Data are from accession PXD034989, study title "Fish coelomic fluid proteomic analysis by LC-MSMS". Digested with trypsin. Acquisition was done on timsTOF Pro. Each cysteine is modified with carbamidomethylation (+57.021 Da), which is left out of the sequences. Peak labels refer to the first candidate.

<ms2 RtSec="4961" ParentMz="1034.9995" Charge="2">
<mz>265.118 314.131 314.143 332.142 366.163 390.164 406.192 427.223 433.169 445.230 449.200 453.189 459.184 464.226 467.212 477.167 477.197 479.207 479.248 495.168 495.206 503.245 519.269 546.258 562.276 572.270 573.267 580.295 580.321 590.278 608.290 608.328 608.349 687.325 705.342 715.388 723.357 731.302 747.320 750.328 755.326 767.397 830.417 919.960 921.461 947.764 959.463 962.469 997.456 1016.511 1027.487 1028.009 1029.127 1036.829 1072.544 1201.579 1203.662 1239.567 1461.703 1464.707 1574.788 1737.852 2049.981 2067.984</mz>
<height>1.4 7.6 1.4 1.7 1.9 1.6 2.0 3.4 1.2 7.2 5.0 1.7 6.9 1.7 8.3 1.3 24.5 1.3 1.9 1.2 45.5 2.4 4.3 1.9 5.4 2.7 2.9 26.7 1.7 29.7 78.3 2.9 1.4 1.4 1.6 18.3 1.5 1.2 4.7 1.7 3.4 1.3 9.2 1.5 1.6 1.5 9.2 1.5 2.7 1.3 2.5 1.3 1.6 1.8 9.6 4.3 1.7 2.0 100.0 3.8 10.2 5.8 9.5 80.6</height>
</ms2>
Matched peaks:
ion	m/z
y4	519.269
y6 +PV	715.388
y7 +D	830.417
y8 +E	959.463
y9 +L	1072.544
y10 +E	1201.579
y12 +PY	1461.703
y13 +I	1574.788
y14 +Y	1737.852
y15++ +T	919.960
b3 +ETT	332.142
b4 +Y	495.206
b5 +I	608.290
b6 +P	705.342
b8 +YE	997.456
b10 +LE	1239.567
b3-H2O	314.131
b4-H2O	477.197
b5-H2O	590.278
b6-H2O	687.325
a4	467.212
a5	580.295
internal TY	265.118
internal TTY	366.163
internal PYE	390.164
internal TTYI	479.248
internal IPYE	503.245
internal PYELED	747.320
Putative IDs: {"ETTYIPYELEDPVACLR": "firm"}
Calculated mass: 2067.9823 Da | Matched intensity: 71% | Measured neutral mass: 2067.984 Da | Residues the ladder does not order: E1-T2, P12-V13, A14-R17